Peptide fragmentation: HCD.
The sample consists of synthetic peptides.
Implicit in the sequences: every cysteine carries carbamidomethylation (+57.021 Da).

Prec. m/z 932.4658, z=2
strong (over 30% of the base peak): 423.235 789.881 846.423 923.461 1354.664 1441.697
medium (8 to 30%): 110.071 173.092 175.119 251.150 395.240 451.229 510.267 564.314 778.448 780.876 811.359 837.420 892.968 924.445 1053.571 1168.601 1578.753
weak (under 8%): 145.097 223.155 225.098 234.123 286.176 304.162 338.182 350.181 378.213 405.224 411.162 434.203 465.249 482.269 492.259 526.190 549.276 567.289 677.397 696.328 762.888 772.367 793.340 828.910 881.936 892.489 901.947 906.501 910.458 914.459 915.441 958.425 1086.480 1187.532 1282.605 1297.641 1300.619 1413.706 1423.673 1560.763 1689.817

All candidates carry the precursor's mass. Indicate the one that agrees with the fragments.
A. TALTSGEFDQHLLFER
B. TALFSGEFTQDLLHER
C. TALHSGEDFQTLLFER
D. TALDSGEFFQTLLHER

Candidate C, TALHSGEDFQTLLFER. The matched b and y ions number 17 for A, 12 for B, 30 for C and 11 for D.

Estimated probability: 99%
Matched peaks: 110.071 -> imm H | 145.097 -> a2 | 173.092 -> b2 | 175.119 -> y1 | 223.155 -> internal LH-CO | 225.098 -> internal HS | 251.150 -> internal LH | 286.176 -> b3 | 304.162 -> y2 | 338.182 -> internal LHS | 395.240 -> a4 | 405.224 -> b4-H2O | 411.162 -> internal HSGE | 423.235 -> b4 | 434.203 -> y3-NH3 | 451.229 -> y3 | 482.269 -> a5 | 492.259 -> b5-H2O | 510.267 -> b5 | 549.276 -> b6-H2O | 564.314 -> y4 | 567.289 -> b6 | 677.397 -> y5 | 696.328 -> b7 | 778.448 -> y6 | 789.881 -> y13++ | 793.340 -> b8-H2O | 811.359 -> b8 | 837.420 -> y14-H2O++ | 846.423 -> y14++ | 881.936 -> y15++ | 906.501 -> y7 | 923.461 -> p-H2O++ | 958.425 -> b9 | 1053.571 -> y8 | 1086.480 -> b10 | 1168.601 -> y9 | 1187.532 -> b11 | 1282.605 -> b12-H2O | 1297.641 -> y10 | 1300.619 -> b12 | 1354.664 -> y11 | 1413.706 -> b13 | 1423.673 -> y12-H2O | 1441.697 -> y12 | 1560.763 -> b14 | 1578.753 -> y13 | 1689.817 -> b15